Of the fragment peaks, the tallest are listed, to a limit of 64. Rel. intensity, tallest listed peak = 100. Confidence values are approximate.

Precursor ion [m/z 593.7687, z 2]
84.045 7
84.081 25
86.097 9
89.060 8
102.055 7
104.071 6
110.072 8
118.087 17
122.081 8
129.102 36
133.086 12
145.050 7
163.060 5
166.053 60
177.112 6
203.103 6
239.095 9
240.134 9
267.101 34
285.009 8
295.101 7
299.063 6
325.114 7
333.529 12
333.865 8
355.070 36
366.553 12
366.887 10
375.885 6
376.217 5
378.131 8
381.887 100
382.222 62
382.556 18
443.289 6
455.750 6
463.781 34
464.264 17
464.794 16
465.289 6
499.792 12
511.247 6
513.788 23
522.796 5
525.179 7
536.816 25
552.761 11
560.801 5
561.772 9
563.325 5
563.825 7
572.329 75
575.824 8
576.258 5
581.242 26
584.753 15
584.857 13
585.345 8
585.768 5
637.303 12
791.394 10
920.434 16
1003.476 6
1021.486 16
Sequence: KEKEFEETM(+15.99) (near certain, 99%)
Mods: oxidation on M9 | Calculated monoisotopic mass: 1185.5224 Da | Precursor mass error: +0.4 ppm | Share of listed intensity explained: 23% | Bonds covered: 4 of 8 | Protein match: Dynactin subunit 1 (DCTN1, Q14203) | Location: 1008-1016 | Organism: Homo sapiens | Neutral mass: 1185.523 Da
Peak assignments: 84.045 [imm. E-H2O], 84.081 [imm. K-NH3], 102.055 [imm. E], 166.053 [y1], 203.103 [y2-CH4SO], 240.134 [b2-H2O], 267.101 [y2], 378.131 [y3-H2O], 511.247 [b8 2+], 525.179 [y4], 561.772 [prec-CH4SO 2+], 791.394 [b6], 920.434 [b7], 1003.476 [b8-H2O], 1021.486 [b8]

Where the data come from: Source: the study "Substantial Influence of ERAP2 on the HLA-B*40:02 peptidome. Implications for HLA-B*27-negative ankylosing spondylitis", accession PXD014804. The sample under study is from Homo sapiens. Note that the peptides were measured with no protease digestion. Instrument: Q Exactive; fragmentation: HCD.